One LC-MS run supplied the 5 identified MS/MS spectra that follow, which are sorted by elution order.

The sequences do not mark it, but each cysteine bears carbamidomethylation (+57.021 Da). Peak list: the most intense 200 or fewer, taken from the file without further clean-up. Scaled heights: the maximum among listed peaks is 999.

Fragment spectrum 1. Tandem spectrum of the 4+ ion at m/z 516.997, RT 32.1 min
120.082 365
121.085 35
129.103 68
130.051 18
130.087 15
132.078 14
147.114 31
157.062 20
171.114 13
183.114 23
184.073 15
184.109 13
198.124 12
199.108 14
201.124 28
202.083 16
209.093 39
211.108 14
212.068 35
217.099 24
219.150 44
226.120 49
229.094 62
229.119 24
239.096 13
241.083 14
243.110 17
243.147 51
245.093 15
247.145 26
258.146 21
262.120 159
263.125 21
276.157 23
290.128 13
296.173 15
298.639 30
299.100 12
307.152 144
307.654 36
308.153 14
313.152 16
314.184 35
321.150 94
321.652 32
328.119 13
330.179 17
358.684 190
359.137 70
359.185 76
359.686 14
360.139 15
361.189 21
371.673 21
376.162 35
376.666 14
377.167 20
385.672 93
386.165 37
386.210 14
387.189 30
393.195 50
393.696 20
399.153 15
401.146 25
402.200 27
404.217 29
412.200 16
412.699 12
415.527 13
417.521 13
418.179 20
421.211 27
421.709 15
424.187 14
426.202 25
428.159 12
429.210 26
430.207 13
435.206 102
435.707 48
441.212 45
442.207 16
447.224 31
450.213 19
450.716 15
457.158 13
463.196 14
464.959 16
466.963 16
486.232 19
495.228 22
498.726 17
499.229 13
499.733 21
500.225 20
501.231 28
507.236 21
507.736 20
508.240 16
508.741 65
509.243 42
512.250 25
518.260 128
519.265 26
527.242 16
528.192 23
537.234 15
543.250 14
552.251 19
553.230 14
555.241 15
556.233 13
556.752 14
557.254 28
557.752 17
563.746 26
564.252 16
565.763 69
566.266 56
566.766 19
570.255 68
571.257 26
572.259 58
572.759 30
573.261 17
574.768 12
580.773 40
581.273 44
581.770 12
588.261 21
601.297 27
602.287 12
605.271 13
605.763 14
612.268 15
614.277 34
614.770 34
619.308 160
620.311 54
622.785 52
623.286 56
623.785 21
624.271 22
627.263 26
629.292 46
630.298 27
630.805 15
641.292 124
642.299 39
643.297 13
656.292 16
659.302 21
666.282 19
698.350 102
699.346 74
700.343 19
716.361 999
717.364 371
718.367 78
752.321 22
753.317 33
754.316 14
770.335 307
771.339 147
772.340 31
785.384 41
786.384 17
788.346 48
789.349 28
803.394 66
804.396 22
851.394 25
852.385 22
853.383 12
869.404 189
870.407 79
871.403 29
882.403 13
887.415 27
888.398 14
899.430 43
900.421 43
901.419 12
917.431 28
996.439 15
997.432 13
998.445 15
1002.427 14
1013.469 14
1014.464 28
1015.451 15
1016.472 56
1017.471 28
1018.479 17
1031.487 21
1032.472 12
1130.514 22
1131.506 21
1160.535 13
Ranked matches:
  NKADTEEVFNNSPTNQEK | 99%
Fragment annotation: Imm-F 120.082 | Imm-F isotope 121.085 | y1-H2O 129.103 | y1-NH3 130.087 | y1 147.114 | internal PT-CO 171.114 | internal NS-H2O 184.073 | internal PT 199.108 | internal EV-CO 201.124 | internal NS 202.083 | internal EV-H2O 211.108 | internal VF-CO 219.150 | b2-NH3 226.120 | internal NN 229.094 | internal EV 229.119 | internal NQ 243.110 | b2 243.147 | internal VF 247.145 | y2-H2O 258.146 | internal FN 262.120 | internal FN isotope 263.125 | y2 276.157 | b3-H2O 296.173 | internal PTN 313.152 | b3 314.184 | b6-H2O 2+ 321.150 | b6-H2O 2+ isotope 321.652 | y6 2+ 358.684 | y6 2+ isotope 359.185 | y6 2+ 2nd isotope 359.686 | internal TEE 360.139 | internal VFN 361.189 | internal FNN 376.162 | internal FNN isotope 377.167 | b7-H2O 2+ 385.672 | b7-NH3 2+ 386.165 | y3-H2O 386.210 | y3-NH3 387.189 | y7-H2O 2+ 393.195 | y7-H2O 2+ isotope 393.696 | y7 2+ 402.200 | y3 404.217 | b4 429.210 | b8-H2O 2+ 435.206 | b8-H2O 2+ isotope 435.707 | internal PTNQ 441.212 | y8-H2O 2+ 450.213 | y8-H2O 2+ isotope 450.716 | internal FNNS 463.196 | y4-NH3 501.231 | y9-H2O 2+ 507.236 | y9-H2O 2+ isotope 507.736 | y9-H2O 2+ 2nd isotope 508.240 | b9-H2O 2+ 508.741 | b9-H2O 2+ isotope 509.243 | b5-H2O 512.250 | b10-H2O 2+ 565.763 | b10-H2O 2+ isotope 566.266 | b10-H2O 2+ 2nd isotope 566.766 | internal PTNQE 570.255 | internal PTNQE isotope 571.257 | b10 2+ 574.768 | y10-H2O 2+ 580.773 | y10-H2O 2+ isotope 581.273 | y10-H2O 2+ 2nd isotope 581.770 | y5-H2O 601.297 | y5-NH3 602.287 | y5 619.308 | y5 isotope 620.311 | b11-H2O 2+ 622.785 | b11-H2O 2+ isotope 623.286 | b11-H2O 2+ 2nd isotope 623.785 | b6-H2O 641.292 | b6-H2O isotope 642.299 | b6-H2O 2nd isotope 643.297 | b6 659.302 | y6-H2O 698.350 | y6 716.361 | y6 isotope 717.364 | y6 2nd isotope 718.367 | b7-H2O 770.335 | b7-H2O isotope 771.339 | b7-H2O 2nd isotope 772.340 | y7-H2O 785.384 | y7-H2O isotope 786.384 | b7 788.346 | b7 isotope 789.349 | y7 803.394 | y7 isotope 804.396 | b8-H2O 869.404 | b8-H2O isotope 870.407 | b8-H2O 2nd isotope 871.403 | b8 887.415 | y8-H2O 899.430 | y8 917.431 | y9-H2O 1013.469 | b9-H2O 1016.472 | b9-H2O isotope 1017.471 | b9-H2O 2nd isotope 1018.479 | y9 1031.487 | b10-H2O 1130.514 | y10-H2O 1160.535

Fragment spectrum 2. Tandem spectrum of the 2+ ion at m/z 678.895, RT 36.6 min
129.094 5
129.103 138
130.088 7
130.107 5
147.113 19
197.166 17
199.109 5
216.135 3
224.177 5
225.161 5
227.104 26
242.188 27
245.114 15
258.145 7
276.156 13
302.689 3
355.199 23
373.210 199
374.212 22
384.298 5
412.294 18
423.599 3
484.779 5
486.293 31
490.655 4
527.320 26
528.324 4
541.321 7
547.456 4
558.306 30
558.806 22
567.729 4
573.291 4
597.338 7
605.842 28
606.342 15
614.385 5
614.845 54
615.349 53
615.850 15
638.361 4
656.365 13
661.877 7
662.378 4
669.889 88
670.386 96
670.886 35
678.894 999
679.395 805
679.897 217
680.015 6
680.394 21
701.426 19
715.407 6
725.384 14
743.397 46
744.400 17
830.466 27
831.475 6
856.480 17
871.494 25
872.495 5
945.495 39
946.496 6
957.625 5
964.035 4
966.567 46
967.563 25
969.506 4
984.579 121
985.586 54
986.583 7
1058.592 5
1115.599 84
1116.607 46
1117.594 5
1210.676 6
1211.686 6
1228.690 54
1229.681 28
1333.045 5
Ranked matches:
  KLGLDESKLPEK | 99%
Fragment annotation: y1-H2O 129.103 | y1-NH3 130.088 | y1-H2O isotope 130.107 | y1 147.113 | internal PE-CO 199.109 | internal SK 216.135 | b2-H2O 224.177 | b2-NH3 225.161 | internal PE 227.104 | b2 242.188 | y2-H2O 258.145 | y2 276.156 | y3-H2O 355.199 | y3 373.210 | y3 isotope 374.212 | a4 384.298 | b4 412.294 | y4 486.293 | b5 527.320 | b5 isotope 528.324 | b10 2+ 541.321 | y10 2+ 558.306 | y10 2+ isotope 558.806 | b11 2+ 605.842 | b11 2+ isotope 606.342 | y5 614.385 | y11 2+ 614.845 | y11 2+ isotope 615.349 | y11 2+ 2nd isotope 615.850 | b6-H2O 638.361 | b6 656.365 | prec-H2O 2+ 669.889 | prec-NH3 2+ 670.386 | prec-NH3 2+ isotope 670.886 | prec 2+ 678.894 | prec 2+ isotope 679.395 | prec 2+ 2nd isotope 679.897 | prec 2+ 3rd isotope 680.394 | y6 701.426 | a7 715.407 | b7-H2O 725.384 | b7 743.397 | b7 isotope 744.400 | y7 830.466 | y7 isotope 831.475 | b8 871.494 | b8 isotope 872.495 | y8 945.495 | y8 isotope 946.496 | b9-H2O 966.567 | b9-H2O isotope 967.563 | b9 984.579 | b9 isotope 985.586 | b9 2nd isotope 986.583 | y10 1115.599 | y10 isotope 1116.607 | b11 1210.676 | b11 isotope 1211.686 | y11 1228.690

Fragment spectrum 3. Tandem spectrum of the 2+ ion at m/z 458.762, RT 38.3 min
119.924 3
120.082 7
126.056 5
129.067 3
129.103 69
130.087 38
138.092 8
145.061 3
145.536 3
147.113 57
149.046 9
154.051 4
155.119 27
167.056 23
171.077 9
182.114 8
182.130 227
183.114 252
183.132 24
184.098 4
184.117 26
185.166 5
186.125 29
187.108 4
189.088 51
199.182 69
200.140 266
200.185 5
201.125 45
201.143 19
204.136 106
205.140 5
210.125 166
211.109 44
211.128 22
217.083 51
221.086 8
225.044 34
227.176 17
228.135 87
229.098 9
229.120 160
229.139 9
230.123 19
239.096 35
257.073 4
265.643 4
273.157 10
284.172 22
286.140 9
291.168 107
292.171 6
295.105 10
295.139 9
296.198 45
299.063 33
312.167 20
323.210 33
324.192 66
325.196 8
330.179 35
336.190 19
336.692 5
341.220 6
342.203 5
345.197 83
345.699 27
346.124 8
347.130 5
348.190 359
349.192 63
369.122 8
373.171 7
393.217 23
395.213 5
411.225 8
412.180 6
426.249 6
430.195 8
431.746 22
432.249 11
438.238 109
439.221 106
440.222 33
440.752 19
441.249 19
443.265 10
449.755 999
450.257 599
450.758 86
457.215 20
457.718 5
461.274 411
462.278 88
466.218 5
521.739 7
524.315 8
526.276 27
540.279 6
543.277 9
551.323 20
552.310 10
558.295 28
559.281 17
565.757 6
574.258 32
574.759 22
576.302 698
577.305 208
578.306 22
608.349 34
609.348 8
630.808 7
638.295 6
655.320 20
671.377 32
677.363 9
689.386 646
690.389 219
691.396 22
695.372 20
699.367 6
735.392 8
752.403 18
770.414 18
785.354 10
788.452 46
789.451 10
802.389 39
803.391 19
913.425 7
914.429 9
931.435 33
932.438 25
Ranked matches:
  QVIDLGSGK | 99%
Fragment annotation: y1-H2O 129.103 | y1-NH3 130.087 | internal GS 145.061 | y1 147.113 | y2-H2O 186.125 | y2-NH3 187.108 | a2 200.140 | internal ID-CO 201.125 | a2 isotope 201.143 | y2 204.136 | y2 isotope 205.140 | b2-H2O 210.125 | b2-NH3 211.109 | b2-H2O isotope 211.128 | b2 228.135 | internal ID 229.120 | b2 isotope 229.139 | internal ID isotope 230.123 | y3-H2O 273.157 | internal DLG 286.140 | y3 291.168 | y3 isotope 292.171 | b3-H2O 323.210 | b3-NH3 324.192 | b3-NH3 isotope 325.196 | y4-H2O 330.179 | y7-H2O 2+ 336.190 | y7-H2O 2+ isotope 336.692 | b3 341.220 | internal IDL 342.203 | y7 2+ 345.197 | y7 2+ isotope 345.699 | y4 348.190 | y4 isotope 349.192 | internal DLGS 373.171 | b4-H2O 438.238 | b4-NH3 439.221 | b4-NH3 isotope 440.222 | y5-H2O 443.265 | prec-H2O 2+ 449.755 | prec-H2O 2+ isotope 450.257 | prec-H2O 2+ 2nd isotope 450.758 | y5 461.274 | y5 isotope 462.278 | b5-H2O 551.323 | b5-NH3 552.310 | y6-H2O 558.295 | y6 576.302 | y6 isotope 577.305 | y6 2nd isotope 578.306 | b6-H2O 608.349 | b6-H2O isotope 609.348 | y7-H2O 671.377 | y7 689.386 | y7 isotope 690.389 | y7 2nd isotope 691.396 | b7-H2O 695.372 | b8-H2O 752.403 | b8 770.414 | y8 788.452 | y8 isotope 789.451

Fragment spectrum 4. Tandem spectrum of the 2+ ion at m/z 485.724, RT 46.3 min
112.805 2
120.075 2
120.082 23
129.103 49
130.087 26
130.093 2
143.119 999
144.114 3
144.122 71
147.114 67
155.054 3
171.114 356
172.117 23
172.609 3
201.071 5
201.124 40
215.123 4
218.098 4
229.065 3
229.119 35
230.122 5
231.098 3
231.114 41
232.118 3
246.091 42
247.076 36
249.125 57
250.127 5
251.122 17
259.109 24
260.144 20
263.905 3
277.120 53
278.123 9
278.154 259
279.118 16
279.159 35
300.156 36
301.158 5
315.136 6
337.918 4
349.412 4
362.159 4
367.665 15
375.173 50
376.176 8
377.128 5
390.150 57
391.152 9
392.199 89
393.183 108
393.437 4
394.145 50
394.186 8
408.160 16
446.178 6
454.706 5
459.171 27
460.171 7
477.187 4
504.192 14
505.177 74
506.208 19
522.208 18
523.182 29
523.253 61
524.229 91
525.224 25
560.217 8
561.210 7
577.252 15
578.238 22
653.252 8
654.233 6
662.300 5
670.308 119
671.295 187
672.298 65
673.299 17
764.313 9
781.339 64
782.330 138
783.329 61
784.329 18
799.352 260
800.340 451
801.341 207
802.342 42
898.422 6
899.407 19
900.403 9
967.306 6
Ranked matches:
  AVEFMN[+0.9840]MK | 99%
Fragment annotation: Imm-F 120.082 | y1-H2O 129.103 | y1-NH3 130.087 | a2 143.119 | a2 isotope 144.122 | y1 147.114 | b2 171.114 | b2 isotope 172.117 | internal VE-CO 201.124 | internal VE 229.119 | internal VE isotope 230.122 | internal MN[+0.9840] 247.076 | internal EF-CO 249.125 | internal EF-CO isotope 250.127 | internal FM-CO 251.122 | internal EF-H2O 259.109 | y2-H2O 260.144 | internal EF 277.120 | internal EF isotope 278.123 | y2 278.154 | internal FM 279.118 | y2 isotope 279.159 | b3 300.156 | b3 isotope 301.158 | y3-H2O 375.173 | y3-H2O isotope 376.176 | internal EFM-H2O 390.150 | internal EFM-H2O isotope 391.152 | y3 393.183 | internal FMN[+0.9840] 394.145 | y3 isotope 394.186 | internal EFM 408.160 | y4 524.229 | y5 671.295 | y5 isotope 672.298 | y5 2nd isotope 673.299 | y6-H2O 782.330 | y6-H2O isotope 783.329 | y6-H2O 2nd isotope 784.329 | y6 800.340 | y6 isotope 801.341 | y6 2nd isotope 802.342 | y7 899.407 | y7 isotope 900.403

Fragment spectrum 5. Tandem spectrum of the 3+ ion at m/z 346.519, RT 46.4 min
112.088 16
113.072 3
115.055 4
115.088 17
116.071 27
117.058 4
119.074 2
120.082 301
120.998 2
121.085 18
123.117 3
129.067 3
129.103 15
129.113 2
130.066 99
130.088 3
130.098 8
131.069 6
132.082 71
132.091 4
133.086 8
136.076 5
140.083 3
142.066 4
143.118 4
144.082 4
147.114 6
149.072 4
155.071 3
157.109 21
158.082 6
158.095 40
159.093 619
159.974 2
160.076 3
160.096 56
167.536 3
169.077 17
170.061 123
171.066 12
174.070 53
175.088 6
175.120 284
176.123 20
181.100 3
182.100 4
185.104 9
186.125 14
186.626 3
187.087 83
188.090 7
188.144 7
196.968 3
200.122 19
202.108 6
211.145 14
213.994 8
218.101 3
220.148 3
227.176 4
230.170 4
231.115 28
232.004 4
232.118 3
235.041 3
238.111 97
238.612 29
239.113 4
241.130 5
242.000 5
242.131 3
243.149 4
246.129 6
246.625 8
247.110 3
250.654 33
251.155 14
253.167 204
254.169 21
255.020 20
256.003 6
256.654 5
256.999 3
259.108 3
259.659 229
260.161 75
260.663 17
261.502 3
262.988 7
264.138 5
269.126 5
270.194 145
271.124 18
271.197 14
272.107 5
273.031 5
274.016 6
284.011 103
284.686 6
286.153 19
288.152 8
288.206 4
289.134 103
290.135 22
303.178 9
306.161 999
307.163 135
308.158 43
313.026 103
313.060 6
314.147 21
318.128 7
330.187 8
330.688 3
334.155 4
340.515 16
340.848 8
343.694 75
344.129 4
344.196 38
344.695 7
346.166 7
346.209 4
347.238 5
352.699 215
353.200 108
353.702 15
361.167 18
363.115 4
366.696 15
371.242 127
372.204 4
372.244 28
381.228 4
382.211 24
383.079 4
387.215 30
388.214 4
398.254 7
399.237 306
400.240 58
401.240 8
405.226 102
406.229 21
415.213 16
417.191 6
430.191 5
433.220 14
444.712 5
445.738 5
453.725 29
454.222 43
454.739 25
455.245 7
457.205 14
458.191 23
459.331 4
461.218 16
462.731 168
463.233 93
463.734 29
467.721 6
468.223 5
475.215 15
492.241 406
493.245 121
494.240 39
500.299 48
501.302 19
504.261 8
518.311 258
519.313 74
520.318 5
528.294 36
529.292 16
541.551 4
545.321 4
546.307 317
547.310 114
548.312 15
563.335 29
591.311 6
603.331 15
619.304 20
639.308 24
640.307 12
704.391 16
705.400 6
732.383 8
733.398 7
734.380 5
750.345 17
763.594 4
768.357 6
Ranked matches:
  LREFWMR | 99%
Fragment annotation: Imm-R-NH3 112.088 | Imm-F 120.082 | Imm-F isotope 121.085 | Imm-R 129.113 | y1-H2O 157.109 | y1-NH3 158.095 | Imm-W 159.093 | Imm-W isotope 160.096 | y1 175.120 | y1 isotope 176.123 | b3 2+ 200.122 | y3-NH3 2+ 238.111 | y3-NH3 2+ isotope 238.612 | y3-NH3 2+ 2nd isotope 239.113 | y3 2+ 246.625 | b2-NH3 253.167 | b2-NH3 isotope 254.169 | b2 270.194 | b2 isotope 271.197 | internal RE 286.153 | y2-H2O 288.152 | y2-NH3 289.134 | internal WM-CO 290.135 | y2 306.161 | y2 isotope 307.163 | internal WM 318.128 | internal FW 334.155 | prec-H2O 3+ 340.515 | prec-H2O 3+ isotope 340.848 | b5 2+ 366.696 | a3 371.242 | a3 isotope 372.244 | b3-H2O 381.228 | b3-NH3 382.211 | b3 399.237 | b3 isotope 400.240 | b3 2nd isotope 401.240 | internal REF-H2O 415.213 | internal REF 433.220 | y6-H2O 2+ 453.725 | y6-NH3 2+ 454.222 | y6 2+ 462.731 | y6 2+ isotope 463.233 | y6 2+ 2nd isotope 463.734 | y3-NH3 475.215 | y3 492.241 | y3 isotope 493.245 | a4 518.311 | a4 isotope 519.313 | a4 2nd isotope 520.318 | b4-H2O 528.294 | b4 546.307 | b4 isotope 547.310 | b4 2nd isotope 548.312 | internal REFW 619.304 | y4 639.308 | y4 isotope 640.307 | a5 704.391 | a5 isotope 705.400 | b5 732.383 | y5-H2O 750.345 | y5 768.357

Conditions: Taxonomy: Homo sapiens. Proteolysis was carried out with trypsin. Fragmentation was carried out by HCD.